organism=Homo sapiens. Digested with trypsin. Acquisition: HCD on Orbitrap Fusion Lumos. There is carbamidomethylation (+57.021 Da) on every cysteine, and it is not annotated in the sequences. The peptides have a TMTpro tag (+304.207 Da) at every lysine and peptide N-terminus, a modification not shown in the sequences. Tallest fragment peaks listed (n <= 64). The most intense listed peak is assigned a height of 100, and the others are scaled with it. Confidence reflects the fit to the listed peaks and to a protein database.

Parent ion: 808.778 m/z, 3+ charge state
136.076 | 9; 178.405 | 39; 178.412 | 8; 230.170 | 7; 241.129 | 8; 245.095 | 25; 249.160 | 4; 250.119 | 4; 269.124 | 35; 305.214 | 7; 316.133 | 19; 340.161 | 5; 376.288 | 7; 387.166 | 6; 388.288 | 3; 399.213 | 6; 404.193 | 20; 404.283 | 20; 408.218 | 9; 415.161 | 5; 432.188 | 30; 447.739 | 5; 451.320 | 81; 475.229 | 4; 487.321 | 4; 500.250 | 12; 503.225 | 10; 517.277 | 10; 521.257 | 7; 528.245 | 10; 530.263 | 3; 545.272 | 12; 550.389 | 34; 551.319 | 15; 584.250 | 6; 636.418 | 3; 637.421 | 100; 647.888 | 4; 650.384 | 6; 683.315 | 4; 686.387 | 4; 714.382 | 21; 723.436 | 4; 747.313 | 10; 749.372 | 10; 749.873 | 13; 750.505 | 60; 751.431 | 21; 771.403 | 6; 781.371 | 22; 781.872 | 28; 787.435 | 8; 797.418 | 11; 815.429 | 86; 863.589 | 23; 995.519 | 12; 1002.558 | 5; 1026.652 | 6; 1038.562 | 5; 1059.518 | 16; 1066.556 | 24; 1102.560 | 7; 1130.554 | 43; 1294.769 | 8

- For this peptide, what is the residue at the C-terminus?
  Lysine, i.e. K.

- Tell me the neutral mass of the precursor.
  2423.312 Da, calculated as (m/z − 1.00728) × 3.

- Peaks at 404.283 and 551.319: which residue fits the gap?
  Subtraction gives 147.036, which matches the residue mass of methionine (M) with oxidation (147.035).

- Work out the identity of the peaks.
  451.320 y(1), 550.389 y(2), 637.421 y(3), 750.505 y(4), 863.589 y(5), 1026.652 y(6), 1294.769 y(9), 647.888 y(9) 2+, 404.283 b(1), 551.319 b(2), 714.382 b(3), 815.429 b(4), 1059.518 b(6), 1130.554 b(7), 487.321 b(2)-CH4SO, 650.384 b(3)-CH4SO, 751.431 b(4)-CH4SO, 797.418 b(4)-H2O, 995.519 b(6)-CH4SO, 1066.556 b(7)-CH4SO, 376.288 a(1), 686.387 a(3), 787.435 a(4), 1102.560 a(7), 245.095 internal-PM[+15.9949], 269.124 internal-PGN, 316.133 internal-PM[+15.9949]A, 340.161 internal-APGN, 432.188 internal-PGNY, 545.272 internal-PGNYL, 584.250 internal-PM[+15.9949]APGN, 136.076 immonium Y, 305.214 whole tag

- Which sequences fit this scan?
  * VM[+15.9949]YTPM[+15.9949]APGNYLISVK - 99%

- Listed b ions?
  b1, b2, b3, b4, b6 and b7.

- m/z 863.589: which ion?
  The signal at m/z 863.589 is annotated y(5): the last 5 residues (LISVK), charge 1+.